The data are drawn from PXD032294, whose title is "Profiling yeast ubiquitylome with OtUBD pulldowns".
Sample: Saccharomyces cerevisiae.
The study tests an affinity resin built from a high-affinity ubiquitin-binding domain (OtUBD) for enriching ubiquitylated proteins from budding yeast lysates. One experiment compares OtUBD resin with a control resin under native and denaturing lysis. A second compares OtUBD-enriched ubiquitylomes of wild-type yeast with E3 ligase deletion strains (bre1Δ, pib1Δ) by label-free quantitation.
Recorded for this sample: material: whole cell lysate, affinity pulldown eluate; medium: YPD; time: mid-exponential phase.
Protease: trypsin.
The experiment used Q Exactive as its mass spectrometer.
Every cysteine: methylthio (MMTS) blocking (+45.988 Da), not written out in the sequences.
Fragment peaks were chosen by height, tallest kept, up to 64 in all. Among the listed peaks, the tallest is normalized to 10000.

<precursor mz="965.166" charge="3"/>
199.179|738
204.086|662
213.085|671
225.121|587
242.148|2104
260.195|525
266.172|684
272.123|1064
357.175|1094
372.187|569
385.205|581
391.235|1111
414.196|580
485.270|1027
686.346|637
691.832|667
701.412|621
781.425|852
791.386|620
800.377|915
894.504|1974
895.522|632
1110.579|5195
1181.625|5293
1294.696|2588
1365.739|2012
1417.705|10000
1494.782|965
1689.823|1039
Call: EGKKPM(ox)NEIENLEALASEIQYVMLK
Reliability: good
Alternatives: none
Theoretical neutral mass: 2892.4613 Da
Matched intensity: 58%
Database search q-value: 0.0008
From protein: Vacuolar transporter chaperone complex subunit 4 (VTC4, P47075)
Position in protein: 324-348
Organism: Saccharomyces cerevisiae
Explained peaks: 1181.625: y10 | 1110.579: y9 | 1294.696: y11 | 242.148: internal IQ | 1365.739: y12 | 894.504: y7 | 391.235: y3 | 357.175: internal NEI | 1494.782: y13 | 800.377: b14++ | 781.425: y6 | 691.832: b12-NH3++ | 791.386: b14-H2O++ | 385.205: internal EALA | 260.195: y2